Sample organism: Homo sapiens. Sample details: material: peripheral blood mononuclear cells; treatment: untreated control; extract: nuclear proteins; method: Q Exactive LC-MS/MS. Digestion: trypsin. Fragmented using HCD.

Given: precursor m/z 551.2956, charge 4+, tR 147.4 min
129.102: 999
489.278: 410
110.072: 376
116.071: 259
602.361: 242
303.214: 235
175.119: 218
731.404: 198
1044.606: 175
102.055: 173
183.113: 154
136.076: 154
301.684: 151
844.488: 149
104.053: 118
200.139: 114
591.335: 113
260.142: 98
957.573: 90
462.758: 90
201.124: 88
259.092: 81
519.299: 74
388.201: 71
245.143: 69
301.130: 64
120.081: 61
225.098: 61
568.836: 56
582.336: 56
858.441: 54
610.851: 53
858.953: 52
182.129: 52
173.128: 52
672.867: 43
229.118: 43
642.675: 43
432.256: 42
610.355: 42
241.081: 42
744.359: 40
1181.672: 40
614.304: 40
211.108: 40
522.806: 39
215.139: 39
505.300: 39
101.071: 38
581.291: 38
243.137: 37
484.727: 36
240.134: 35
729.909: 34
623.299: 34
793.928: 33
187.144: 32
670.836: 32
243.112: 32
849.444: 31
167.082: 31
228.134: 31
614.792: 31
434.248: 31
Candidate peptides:
* MKQVEELYHSLLELGEKR	confident
Modified residues: none; Formula: C97H160N26O30S; Intensity explained: 66%; Protein match: Spectrin alpha chain, non-erythrocytic 1 (SPTAN1, Q13813); Organism: Homo sapiens; Neutral mass: 2201.153 Da; Order not shown by the fragments: M1-K2, V4-E5, E6-L7
Labelled peaks: 101.071 is Imm-Q, 102.055 is Imm-E, 104.053 is Imm-M, 110.072 is Imm-H, 136.076 is Imm-Y, 173.128 is int. SL-CO, 175.119 is y1, 183.113 is int. SL-H2O, 200.139 is int. QV-CO, 201.124 is int. SL, 211.108 is int. VE-H2O, 225.098 is int. HS, 228.134 is int. QV, 229.118 is int. VE, 241.081 is int. EE-H2O, 245.143 is y4^2, 259.092 is int. EE, 260.142 is b2, 301.130 is int. YH, 301.684 is y5^2, 303.214 is y2, 388.201 is b3, 432.256 is y3, 489.278 is y4, 522.806 is y9^2, 582.336 is y10-H2O^2, 591.335 is y10^2, 602.361 is y5, 614.792 is b10-NH3^2, 623.299 is b10^2, 670.836 is b11-H2O^2, 672.867 is y11^2, 731.404 is y6, 793.928 is y13^2, 844.488 is y7, 849.444 is y14-H2O^2, 858.441 is b7, 957.573 is y8, 1044.606 is y9, 1181.672 is y10